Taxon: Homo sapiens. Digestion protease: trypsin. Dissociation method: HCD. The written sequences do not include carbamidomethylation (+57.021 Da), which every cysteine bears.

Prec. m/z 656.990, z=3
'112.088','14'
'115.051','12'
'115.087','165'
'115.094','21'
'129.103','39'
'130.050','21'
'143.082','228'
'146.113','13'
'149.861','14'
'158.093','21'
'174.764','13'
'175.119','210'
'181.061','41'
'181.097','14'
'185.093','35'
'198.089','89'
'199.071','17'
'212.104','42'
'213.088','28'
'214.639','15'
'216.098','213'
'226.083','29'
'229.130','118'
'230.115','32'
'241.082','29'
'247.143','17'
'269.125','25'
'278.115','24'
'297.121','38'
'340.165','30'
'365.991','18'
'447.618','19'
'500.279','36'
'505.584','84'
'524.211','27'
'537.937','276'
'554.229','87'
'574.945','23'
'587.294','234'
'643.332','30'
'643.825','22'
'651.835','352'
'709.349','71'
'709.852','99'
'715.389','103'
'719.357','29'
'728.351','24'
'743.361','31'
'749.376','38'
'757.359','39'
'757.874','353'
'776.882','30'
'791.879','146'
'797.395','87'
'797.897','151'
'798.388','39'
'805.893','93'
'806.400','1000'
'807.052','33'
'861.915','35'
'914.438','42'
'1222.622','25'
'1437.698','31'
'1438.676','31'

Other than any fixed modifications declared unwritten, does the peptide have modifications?
Yes, record deamidation on N7.

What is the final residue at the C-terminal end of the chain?
Residue: arginine (R).

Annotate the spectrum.
806.400: y_14++; 757.874: y_13++; 651.835: y_11++; 587.294: y_4; 143.082: b_2; 216.098: SQ internal; 175.119: y_1; 115.087: a_2; 797.897: y_14-H2O++ iso1; 715.389: y_5; 709.852: y_12++ iso1; 198.089: SQ-H2O internal; 797.395: y_14-H2O++; 709.349: y_12++; 212.104: b_3-H2O; 500.279: y_8++; 861.915: y_15-NH3++; 185.093: PN[Deamidated]-CO internal; 230.115: b_3; 340.165: b_4-H2O; 213.088: PN[Deamidated] internal; 158.093: y_1-NH3; 112.088: Imm-R-NH3

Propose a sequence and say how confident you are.
AASQPPN[Deamidated]SSEAGRKPWER, 0.99

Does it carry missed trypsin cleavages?
1 found, after R13.

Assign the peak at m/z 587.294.
m/z 587.294, ion y_4, the last 4 residues (PWER), charge 1+.

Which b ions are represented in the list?
b2 and b3.